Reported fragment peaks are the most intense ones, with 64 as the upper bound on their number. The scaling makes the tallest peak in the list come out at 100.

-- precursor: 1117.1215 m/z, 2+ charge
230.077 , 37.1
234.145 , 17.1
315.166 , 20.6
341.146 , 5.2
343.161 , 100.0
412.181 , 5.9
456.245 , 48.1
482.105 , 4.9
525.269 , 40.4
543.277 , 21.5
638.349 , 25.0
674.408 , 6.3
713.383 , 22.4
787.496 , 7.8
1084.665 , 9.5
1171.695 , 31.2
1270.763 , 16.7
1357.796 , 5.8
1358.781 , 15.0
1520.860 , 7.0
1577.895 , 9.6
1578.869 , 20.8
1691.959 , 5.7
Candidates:
1. (carb)-DALLSLGYSVSPTVLDLLVSK (prob. 0.90)
Elemental formula: C101H169N23O33; Precursor error: +1.4 ppm; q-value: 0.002; Observed mass: 2232.228 Da
Interpreted peaks: 234.145 is y2; 674.408 is y6; 787.496 is y7; 1084.665 is y10; 1171.695 is y11; 1270.763 is y12; 1357.796 is y13; 1520.860 is y14; 230.077 is b2; 343.161 is b3; 456.245 is b4; 543.277 is b5; 713.383 is b7; 525.269 is b5-H2O; 638.349 is b6-H2O; 315.166 is a3

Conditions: Digest: trypsin. Mass spectrometer used: Q Exactive.